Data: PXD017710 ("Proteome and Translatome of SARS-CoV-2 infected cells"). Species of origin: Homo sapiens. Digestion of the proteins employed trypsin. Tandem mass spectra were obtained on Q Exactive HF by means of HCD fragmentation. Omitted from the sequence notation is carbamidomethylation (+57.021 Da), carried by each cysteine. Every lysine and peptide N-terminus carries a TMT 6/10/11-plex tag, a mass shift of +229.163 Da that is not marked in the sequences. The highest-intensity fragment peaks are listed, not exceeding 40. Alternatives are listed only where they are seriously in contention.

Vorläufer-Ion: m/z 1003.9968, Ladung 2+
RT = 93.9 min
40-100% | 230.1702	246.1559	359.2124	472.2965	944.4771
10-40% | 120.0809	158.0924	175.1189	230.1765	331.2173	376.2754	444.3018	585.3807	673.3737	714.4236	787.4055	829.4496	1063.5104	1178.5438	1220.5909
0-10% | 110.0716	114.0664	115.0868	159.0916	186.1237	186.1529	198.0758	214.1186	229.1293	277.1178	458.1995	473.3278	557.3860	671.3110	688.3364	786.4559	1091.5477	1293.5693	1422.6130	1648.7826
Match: ELIEDDFEVNVNDAR
ID confidence: near certain, 99%
Next best: -
Modified residues: only the fixed ones
Chemical formula: C83[13C]4H136N21[15N]O32
Theoretical neutral mass: 2005.9796 Da
Precursor error: -0.3 ppm
Explained intensity: 88%
Backbone bonds with an ion: 11 of 14
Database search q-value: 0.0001
Source protein: ESF1 homolog (ESF1, Q9H501)
Position in protein: 747-761
Protein's organism: Homo sapiens
Precursor neutral mass: 2005.979 Da
Order not fixed by the main ion series: N10-D13
Annotation: 175.12 y1, 246.16 y2, 688.34 y6, 787.41 y7, 1063.51 y9, 1178.54 y10, 1293.57 y11, 1422.61 y12, 1648.78 y14, 359.21 b1, 472.30 b2, 585.38 b3, 714.42 b4, 829.45 b5, 944.48 b6, 1091.55 b7, 1220.59 b8, 158.09 y1-NH3, 229.13 y2-NH3, 458.20 y4-NH3, 671.31 y6-NH3, 331.22 a1, 444.30 a2, 557.39 a3, 186.12 int VN-CO, 214.12 int VN, 277.12 int FE, 120.08 F immonium, 230.17 tag ion